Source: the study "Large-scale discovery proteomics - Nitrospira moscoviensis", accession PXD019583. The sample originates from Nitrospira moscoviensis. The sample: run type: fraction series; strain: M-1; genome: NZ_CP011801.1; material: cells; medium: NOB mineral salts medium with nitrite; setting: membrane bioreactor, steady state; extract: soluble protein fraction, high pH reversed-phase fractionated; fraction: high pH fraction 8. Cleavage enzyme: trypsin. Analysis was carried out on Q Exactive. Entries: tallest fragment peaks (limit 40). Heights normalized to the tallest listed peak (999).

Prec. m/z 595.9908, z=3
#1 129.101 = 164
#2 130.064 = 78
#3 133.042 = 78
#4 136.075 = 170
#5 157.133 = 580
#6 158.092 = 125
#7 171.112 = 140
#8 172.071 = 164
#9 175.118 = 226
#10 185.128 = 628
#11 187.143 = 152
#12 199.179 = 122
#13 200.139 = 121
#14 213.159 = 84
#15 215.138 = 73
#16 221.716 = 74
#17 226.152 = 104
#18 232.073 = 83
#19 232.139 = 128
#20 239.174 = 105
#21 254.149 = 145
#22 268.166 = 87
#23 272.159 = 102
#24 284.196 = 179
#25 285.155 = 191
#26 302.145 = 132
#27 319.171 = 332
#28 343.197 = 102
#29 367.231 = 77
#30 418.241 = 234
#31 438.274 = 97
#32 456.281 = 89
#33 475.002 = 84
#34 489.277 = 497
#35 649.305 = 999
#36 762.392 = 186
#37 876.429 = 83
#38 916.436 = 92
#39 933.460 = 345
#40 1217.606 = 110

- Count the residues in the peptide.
  Number of residues: 18.

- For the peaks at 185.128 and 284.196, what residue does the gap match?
  Measured gap 99.068 versus residue mass 99.068: a match to valine (V).

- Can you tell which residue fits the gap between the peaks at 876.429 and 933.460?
  A residue mass of 57.021, that of glycine (G), matches the observed gap of 57.031.

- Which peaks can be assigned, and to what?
  175.118 is y1 +R; 232.139 is y2 +G; 319.171 is y3 +S; 418.241 is y4 +V; 489.277 is y5 +A; 649.305 is y6 +C[+57.0215]; 762.392 is y7 +I; 876.429 is y8 +N; 933.460 is y9 +G; 1217.606 is y12 +GNL; 185.128 is b2 +AL; 284.196 is b3 +V; 456.281 is b5 +AT; 158.092 is y1-NH3; 302.145 is y3-NH3; 916.436 is y9-NH3; 438.274 is b5-H2O; 157.133 is a2; 171.112 is int. VA; 172.071 is int. GN; 187.143 is int. TL-CO; 213.159 is int. LV; 215.138 is int. TL; 232.073 is int. C[+57.0215]A; 254.149 is int. VAT-H2O; 272.159 is int. VAT; 285.155 is int. LGN; 343.197 is int. ATLG; 133.042 is imm(C(cam))

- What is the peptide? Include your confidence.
  ALVATLGNLGNIC[+57.0215]AVSGR
Confidence: very high
Close rivals: none found

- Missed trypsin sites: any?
  No missed cleavages.

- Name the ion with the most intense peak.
  Peak at m/z 649.305, assigned y6: the last 6 residues (CAVSGR), charge 1+.

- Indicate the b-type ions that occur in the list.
  b2, b3 and b5.

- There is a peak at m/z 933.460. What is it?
  What appears at m/z 933.460 is y9, namely the last 9 residues (GNICAVSGR), charge 1+.